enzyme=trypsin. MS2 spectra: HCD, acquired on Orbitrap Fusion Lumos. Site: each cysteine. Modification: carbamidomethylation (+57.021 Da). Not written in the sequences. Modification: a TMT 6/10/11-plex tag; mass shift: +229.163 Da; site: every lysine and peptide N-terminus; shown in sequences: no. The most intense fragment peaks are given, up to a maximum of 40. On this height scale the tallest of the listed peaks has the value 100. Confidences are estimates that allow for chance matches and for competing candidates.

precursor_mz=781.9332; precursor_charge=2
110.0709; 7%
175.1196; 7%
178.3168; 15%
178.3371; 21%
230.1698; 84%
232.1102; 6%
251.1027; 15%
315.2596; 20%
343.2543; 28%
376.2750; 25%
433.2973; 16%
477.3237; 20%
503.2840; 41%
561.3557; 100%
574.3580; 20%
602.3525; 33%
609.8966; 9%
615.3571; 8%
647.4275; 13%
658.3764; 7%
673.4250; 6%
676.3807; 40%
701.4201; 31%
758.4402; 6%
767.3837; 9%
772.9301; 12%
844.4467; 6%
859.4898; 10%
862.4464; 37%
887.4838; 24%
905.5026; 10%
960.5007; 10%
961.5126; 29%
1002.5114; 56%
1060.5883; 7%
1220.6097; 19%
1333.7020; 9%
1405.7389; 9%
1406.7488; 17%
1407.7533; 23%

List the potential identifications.
ICVVGEN[Deamidated]GAGK
Match confidence: 99%

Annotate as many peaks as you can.
376.2750 -> y1 | 433.2973 -> y2 | 561.3557 -> y4 | 676.3807 -> y5 | 862.4464 -> y7 | 961.5126 -> y8 | 1060.5883 -> y9 | 1220.6097 -> y10 | 343.2543 -> b1 | 503.2840 -> b2 | 602.3525 -> b3 | 701.4201 -> b4 | 758.4402 -> b5 | 887.4838 -> b6 | 1002.5114 -> b7 | 315.2596 -> a1 | 574.3580 -> a3 | 673.4250 -> a4 | 859.4898 -> a6 | 772.9301 -> prec-H2O++ | 230.1698 -> cleaved tag

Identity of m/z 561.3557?
Peak m/z 561.3557 -> y4: the last 4 residues (GAGK), charge 1+.

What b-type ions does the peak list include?
b1, b2, b3, b4, b5, b6 and b7.

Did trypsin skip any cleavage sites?
No missed cleavages.

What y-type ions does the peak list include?
y1, y2, y4, y5, y7, y8, y9 and y10.